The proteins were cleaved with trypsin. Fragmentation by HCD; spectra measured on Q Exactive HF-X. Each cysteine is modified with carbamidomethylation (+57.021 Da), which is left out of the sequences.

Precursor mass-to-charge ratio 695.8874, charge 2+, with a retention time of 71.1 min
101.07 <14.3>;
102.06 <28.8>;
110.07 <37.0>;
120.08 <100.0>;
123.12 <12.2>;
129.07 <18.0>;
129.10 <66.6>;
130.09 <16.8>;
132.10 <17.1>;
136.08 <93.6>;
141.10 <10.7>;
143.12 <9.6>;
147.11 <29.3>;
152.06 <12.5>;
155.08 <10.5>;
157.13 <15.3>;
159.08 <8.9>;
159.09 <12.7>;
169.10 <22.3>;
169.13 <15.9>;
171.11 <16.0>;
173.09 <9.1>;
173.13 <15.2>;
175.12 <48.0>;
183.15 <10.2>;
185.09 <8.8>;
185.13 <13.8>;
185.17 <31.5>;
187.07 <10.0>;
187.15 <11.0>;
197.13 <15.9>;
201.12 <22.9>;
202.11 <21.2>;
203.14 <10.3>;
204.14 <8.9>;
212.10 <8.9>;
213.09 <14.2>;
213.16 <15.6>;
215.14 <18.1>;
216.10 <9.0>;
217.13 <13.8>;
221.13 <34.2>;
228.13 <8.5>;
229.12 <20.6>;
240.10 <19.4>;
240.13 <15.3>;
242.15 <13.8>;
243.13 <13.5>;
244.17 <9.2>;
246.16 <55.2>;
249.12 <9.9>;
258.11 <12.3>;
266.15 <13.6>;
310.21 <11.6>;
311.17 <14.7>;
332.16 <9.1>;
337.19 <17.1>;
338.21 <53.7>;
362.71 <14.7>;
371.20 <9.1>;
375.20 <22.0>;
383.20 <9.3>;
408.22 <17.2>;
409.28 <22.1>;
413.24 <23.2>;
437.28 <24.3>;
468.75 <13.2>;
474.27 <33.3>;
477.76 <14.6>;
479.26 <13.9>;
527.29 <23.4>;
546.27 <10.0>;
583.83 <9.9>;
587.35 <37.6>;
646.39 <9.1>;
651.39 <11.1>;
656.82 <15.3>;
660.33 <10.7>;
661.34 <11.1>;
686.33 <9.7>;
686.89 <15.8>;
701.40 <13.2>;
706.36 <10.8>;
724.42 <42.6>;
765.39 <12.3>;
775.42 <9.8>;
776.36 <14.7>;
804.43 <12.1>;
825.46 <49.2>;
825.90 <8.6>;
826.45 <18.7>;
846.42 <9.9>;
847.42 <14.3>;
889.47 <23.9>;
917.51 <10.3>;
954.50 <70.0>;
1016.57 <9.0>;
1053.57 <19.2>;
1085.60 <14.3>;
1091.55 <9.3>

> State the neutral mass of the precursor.
1389.760 Da, the result of (m/z minus 1.00728) times 2.

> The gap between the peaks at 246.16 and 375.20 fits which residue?
The gap is 129.04, which matches glutamate (E), residue mass 129.04.

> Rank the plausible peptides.
(pyro)-QLLVETHLVEAR
Conf.: firm

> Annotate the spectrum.
101.07 (imm. Q), 102.06 (imm. E), 110.07 (imm. H), 175.12 (y1), 197.13 (a2), 246.16 (y2), 310.21 (a3), 338.21 (b3), 362.71 (y6++), 375.20 (y3), 409.28 (a4), 413.24 (y7++), 437.28 (b4), 468.75 (y8-H2O++), 474.27 (y4), 477.76 (y8++), 479.26 (int HLVE), 527.29 (y9++), 583.83 (y10++), 587.35 (y5), 686.89 (p-H2O++), 724.42 (y6), 804.43 (b7), 825.46 (y7), 917.51 (b8), 954.50 (y8), 1053.57 (y9)

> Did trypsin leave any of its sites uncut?
Missed sites: 0.

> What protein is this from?
PCI domain-containing protein (Esi_0244_0005, D7FT21), residues 189 to 200.